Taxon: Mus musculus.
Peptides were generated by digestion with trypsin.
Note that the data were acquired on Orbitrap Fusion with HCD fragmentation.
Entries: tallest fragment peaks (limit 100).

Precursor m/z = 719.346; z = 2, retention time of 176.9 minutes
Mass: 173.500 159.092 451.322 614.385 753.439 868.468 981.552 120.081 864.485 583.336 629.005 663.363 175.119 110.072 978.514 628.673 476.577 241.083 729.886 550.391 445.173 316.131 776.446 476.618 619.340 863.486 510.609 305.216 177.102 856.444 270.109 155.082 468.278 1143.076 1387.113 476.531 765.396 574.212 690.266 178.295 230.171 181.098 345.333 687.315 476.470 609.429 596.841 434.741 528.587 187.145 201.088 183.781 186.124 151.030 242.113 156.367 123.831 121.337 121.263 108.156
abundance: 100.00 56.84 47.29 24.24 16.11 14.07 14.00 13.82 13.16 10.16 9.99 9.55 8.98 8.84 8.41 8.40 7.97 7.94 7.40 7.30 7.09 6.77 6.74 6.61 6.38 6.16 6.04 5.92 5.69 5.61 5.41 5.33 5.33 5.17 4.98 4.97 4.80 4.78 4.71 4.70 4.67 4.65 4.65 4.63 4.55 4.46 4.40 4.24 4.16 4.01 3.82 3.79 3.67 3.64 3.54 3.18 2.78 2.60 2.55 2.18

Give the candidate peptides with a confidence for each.
(ac)-SEWESYYK(tmtpro)
Certainty: 98%

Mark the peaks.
{"Imm-W": 159.092, "b2-H2O": 241.083, "cleaved tag": 305.216, "b3": 445.173, "y1": 451.322, "b4": 574.212, "y2": 614.385, "y4": 864.485}

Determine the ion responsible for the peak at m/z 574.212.
The signal at m/z 574.212 corresponds to b4, namely the first 4 residues (SEWE), charge 1+.

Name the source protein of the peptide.
X-ray repair cross-complementing protein 6 (Xrcc6, P23475), residues 2 to 9.

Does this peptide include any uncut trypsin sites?
The peptide contains none.